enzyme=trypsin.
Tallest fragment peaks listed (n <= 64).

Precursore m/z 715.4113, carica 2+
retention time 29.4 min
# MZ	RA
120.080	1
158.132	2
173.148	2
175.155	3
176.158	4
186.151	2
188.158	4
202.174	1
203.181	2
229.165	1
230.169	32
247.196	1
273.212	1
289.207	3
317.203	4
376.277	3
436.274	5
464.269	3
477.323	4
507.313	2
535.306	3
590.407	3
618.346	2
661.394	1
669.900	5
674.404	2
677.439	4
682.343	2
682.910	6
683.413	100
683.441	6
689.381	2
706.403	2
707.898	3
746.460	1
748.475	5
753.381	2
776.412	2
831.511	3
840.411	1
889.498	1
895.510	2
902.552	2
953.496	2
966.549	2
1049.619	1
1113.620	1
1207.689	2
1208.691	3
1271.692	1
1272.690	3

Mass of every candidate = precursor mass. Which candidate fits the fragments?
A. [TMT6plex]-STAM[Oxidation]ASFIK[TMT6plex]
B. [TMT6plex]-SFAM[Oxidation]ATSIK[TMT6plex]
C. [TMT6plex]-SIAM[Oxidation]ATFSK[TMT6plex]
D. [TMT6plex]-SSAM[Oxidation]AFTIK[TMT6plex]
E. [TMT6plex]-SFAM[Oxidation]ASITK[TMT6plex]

The answer is E. Count the b and y ions that match: 3 for A, 11 for B, 3 for C, 5 for D and 15 for E.

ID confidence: 99%
Assigned peaks: {"120.080": "imm(F)", "230.169": "cleaved tag", "289.207": "a1", "317.203": "b1", "376.277": "y1", "436.274": "a2", "464.269": "b2", "477.323": "y2", "507.313": "a3", "535.306": "b3", "590.407": "y3", "618.346": "b4-CH4SO", "677.439": "y4", "682.343": "b4", "683.413": "precursor-CH4SO++", "689.381": "b5-CH4SO", "706.403": "precursor-H2O++", "748.475": "y5", "753.381": "b5", "776.412": "b6-CH4SO", "831.511": "y6-CH4SO", "840.411": "b6", "889.498": "b7-CH4SO", "895.510": "y6", "902.552": "y7-CH4SO", "953.496": "b7", "966.549": "y7", "1049.619": "y8-CH4SO", "1113.620": "y8"}